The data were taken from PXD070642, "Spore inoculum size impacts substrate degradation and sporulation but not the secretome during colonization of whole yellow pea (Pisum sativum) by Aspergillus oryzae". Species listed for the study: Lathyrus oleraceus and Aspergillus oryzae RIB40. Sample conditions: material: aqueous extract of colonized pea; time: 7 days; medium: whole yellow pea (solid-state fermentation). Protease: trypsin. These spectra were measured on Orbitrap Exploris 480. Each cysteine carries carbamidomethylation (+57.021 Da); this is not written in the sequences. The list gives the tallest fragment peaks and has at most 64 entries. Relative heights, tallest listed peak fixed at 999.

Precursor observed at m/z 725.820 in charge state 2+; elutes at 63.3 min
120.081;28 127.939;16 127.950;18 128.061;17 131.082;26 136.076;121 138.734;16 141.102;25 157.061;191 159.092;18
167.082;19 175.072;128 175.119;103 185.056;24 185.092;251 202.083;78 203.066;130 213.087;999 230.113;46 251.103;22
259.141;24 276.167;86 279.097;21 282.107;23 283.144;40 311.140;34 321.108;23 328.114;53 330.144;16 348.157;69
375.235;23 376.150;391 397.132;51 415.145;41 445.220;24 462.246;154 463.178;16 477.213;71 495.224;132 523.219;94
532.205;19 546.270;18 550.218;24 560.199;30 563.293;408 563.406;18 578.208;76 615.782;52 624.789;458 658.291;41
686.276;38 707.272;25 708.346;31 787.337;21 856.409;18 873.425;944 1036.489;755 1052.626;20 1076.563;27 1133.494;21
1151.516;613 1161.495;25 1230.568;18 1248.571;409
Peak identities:
175.12 → y1
276.17 → y2
462.25 → y3
563.29 → y4
873.43 → y6
1036.49 → y7
1151.52 → y8
1248.57 → y9
624.79 → y9++
203.07 → b2
415.15 → b4
578.21 → b5
259.14 → y2-NH3
445.22 → y3-NH3
546.27 → y4-NH3
708.35 → y5-H2O
1230.57 → y9-H2O
615.78 → y9-H2O++
185.06 → b2-H2O
282.11 → b3-H2O
397.13 → b4-H2O
560.20 → b5-H2O
707.27 → b6-H2O
175.07 → a2
550.22 → a5
185.09 → int. DP-CO
213.09 → int. DP
251.10 → int. DY-CO
279.10 → int. DY
283.14 → int. YF-CO
311.14 → int. YF
328.11 → int. DPD
376.15 → int. PDY
523.22 → int. PDYF
120.08 → immonium F
136.08 → immonium Y
159.09 → immonium W
Sequence: SDPDYFYTWTR
Confidence: 99%
Competing matches: none
Mods: none
Formula: C68H87N15O21
Share of listed intensity explained: 86%
Backbone bonds with an ion: 8 of 10
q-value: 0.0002
Protein: Glucoamylase (glaA, P36914)
Residues: 71-81
Stretches of unproven order: S1-D2, F6-Y7